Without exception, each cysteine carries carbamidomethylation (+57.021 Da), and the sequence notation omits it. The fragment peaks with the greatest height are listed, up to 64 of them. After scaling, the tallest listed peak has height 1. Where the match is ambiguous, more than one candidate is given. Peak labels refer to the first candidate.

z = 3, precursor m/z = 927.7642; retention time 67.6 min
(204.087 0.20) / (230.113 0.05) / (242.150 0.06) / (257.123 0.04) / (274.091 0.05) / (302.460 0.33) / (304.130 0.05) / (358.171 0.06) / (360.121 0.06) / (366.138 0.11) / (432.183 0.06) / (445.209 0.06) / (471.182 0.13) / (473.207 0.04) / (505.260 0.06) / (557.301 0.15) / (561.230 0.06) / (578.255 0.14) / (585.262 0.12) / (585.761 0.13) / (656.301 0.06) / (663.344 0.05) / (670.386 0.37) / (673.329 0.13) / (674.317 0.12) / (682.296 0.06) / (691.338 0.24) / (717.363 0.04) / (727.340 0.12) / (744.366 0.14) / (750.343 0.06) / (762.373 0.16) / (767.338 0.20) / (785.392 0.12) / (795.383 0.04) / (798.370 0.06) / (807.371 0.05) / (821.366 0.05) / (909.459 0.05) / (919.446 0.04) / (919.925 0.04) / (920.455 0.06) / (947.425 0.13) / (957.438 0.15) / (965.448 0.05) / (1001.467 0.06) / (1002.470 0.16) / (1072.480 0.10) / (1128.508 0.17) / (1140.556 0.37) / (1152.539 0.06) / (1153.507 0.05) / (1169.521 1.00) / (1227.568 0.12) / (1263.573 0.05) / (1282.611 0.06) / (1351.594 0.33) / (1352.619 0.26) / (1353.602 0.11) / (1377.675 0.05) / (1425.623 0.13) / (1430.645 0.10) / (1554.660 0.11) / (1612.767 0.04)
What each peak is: 785.392 y6, 957.438 y8 +GD, 1072.480 y9 +D, 1169.521 y10 +P, 585.262 y10^2, 1282.611 y11 +I, 821.366 y14^2 +PN[+0.9840]M[+15.9949], 557.301 b5, 670.386 b6 +I, 1140.556 b11, 1352.619 b13 +PN[+0.9840], 750.343 b14^2 +M[+15.9949], 1612.767 b15 +I, 1353.602 y24-H2O^2, 798.370 b15-NH3^2, 360.121 int PN[+0.9840]M[+15.9949], 471.182 int PGNSD, 473.207 int PN[+0.9840]M[+15.9949]I, 585.761 y10^2+i
Top hit: GRTLEIPGNSDPN[+0.9840]M[+15.9949]IPDGDFNSYVR
Confidence: 85%
Mods: deamidation on N13 and oxidation on M14
Formula: C118H181N33O43S
Calculated monoisotopic mass: 2780.2712 Da
Matched intensity: 43%

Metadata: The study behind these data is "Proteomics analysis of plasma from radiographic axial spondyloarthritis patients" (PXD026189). Sample organism: Homo sapiens. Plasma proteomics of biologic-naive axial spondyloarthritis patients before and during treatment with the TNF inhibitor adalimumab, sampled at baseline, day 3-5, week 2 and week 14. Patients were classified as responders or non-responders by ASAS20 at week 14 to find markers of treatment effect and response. The protease used was trypsin. Acquisition was done on Q Exactive HF.